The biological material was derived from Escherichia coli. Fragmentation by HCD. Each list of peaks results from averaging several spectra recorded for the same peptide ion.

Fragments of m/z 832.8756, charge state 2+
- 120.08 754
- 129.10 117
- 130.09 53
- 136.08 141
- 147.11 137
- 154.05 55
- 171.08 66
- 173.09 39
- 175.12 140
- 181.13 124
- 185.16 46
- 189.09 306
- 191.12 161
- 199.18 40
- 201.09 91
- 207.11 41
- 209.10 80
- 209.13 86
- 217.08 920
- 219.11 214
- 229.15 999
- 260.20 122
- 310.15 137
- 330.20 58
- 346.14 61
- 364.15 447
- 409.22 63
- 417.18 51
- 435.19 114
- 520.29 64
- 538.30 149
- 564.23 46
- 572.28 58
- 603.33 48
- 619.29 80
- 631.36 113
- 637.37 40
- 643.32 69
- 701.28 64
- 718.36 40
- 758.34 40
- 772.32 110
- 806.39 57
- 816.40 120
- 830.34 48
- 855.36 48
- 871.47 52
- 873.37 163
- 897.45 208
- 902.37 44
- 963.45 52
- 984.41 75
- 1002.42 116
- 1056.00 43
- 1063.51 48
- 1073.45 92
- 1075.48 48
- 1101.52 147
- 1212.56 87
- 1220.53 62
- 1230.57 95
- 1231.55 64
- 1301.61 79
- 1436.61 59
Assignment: SEFAEN(deam)DAYVHATPL 0.99
Modified residues: deamidation on N6
Molecular formula: C74H105N17O27
Calculated monoisotopic mass: 1663.7366 Da
Explained intensity: 66%
From protein: Dihydrolipoyllysine-residue acetyltransferase component of pyruvate dehydrogenase complex (aceF, P06959)
Residues the ladder does not order: S1-E2, N6-D7, A8-Y9, H11-A12, P14-L15
What each peak is: 229.15 y2 | 217.08 b2 | 120.08 imm. F | 364.15 b3 | 189.09 a2 | 219.11 FA internal | 191.12 FA-CO internal | 538.30 y5 | 1101.52 y10 | 136.08 imm. Y | 310.15 HAT internal | 435.19 b4 | 1230.57 y11 | 201.09 AE internal | 1212.56 y11-H2O | 209.10 HA internal | 1301.61 y12 | 520.29 y5-H2O | 1231.55 y11 M+1 | 409.22 VHAT internal | 346.14 b3-H2O | 1436.61 b13 | 330.20 y3 | 871.47 y8 | 417.18 b4-H2O | 564.23 b5 | 637.37 y6 | 173.09 AT internal